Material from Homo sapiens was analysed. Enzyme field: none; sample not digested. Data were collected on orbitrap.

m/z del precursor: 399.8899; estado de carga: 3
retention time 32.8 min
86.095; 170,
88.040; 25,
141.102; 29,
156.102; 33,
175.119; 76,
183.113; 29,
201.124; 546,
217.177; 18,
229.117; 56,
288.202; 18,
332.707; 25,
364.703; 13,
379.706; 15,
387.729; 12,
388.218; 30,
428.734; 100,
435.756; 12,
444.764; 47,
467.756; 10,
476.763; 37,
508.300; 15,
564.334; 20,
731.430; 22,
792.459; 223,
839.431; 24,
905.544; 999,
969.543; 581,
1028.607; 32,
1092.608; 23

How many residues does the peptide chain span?
9 amino acid residues.

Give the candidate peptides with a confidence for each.
DIIQRM(+15.99)HLR (99%)

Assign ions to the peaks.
{"86.095": "Imm-L/I", "88.040": "a1", "175.119": "y1", "201.124": "a2", "229.117": "b2", "288.202": "y2", "332.707": "y5-CH4SO++", "364.703": "y5++", "428.734": "y6++", "476.763": "y7-NH3++", "508.300": "y4-CH4SO", "792.459": "y6-CH4SO", "839.431": "y6-NH3", "905.544": "y7-CH4SO", "969.543": "y7"}